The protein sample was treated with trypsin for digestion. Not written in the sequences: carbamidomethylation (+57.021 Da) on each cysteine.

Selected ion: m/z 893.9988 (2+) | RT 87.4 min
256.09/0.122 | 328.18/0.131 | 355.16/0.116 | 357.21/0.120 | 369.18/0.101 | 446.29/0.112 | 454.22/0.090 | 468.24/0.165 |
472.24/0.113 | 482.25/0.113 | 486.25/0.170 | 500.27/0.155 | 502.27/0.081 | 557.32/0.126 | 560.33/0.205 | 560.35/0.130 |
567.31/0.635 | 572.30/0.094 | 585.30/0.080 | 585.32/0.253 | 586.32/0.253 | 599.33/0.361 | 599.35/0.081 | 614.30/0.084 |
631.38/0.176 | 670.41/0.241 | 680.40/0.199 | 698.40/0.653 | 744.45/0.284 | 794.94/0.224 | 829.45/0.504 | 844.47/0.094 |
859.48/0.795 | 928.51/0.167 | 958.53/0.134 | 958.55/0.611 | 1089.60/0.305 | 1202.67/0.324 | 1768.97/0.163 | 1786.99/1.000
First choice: VVEGSILMVDLANSIVK
ID confidence: very high
PTMs: none
Monoisotopic mass: 1785.9910 Da
Bond coverage: 11 of 16
Observed mass: 1785.983 Da
Residues whose order the peaks leave open: E3-S5, S14-K17
Fragment matches:
parent 1786.99
y8 859.48
b7 698.40
b6-H2O 567.31
y9 958.55
b8 829.45
y11 1202.67
y10 1089.60
y7 744.45
b6 585.32
a7 670.41
y15++ 794.94
b7-H2O 680.40
y6 631.38
b9 928.51
y5 560.35
b5 472.24
y4 446.29
y16++ 844.47
b5-H2O 454.22